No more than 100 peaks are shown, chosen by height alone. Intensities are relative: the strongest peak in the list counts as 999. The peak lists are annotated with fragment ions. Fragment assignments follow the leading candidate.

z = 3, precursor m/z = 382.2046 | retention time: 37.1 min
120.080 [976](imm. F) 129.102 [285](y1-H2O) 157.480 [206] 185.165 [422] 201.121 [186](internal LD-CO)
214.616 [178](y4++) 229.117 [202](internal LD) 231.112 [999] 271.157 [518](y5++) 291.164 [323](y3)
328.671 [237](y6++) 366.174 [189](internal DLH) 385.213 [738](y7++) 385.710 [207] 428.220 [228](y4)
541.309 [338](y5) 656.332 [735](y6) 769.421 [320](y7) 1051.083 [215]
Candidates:
1) EFVLDLHSGK | 0.99
Precursor error: -0.4 ppm | Share of listed intensity explained: 73% | Cleavages seen: 5 of 9 | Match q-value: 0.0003 | Neutral mass: 1143.592 Da

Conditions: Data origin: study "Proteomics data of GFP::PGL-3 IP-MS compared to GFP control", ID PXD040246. Biological source: Caenorhabditis elegans. Sample conditions: material: embryos; treatment: heat stress (26 °C); extract: GFP-Trap immunoprecipitation. enzyme=trypsin. For these measurements the instrument was Orbitrap Exploris 480 and fragmentation was done by HCD.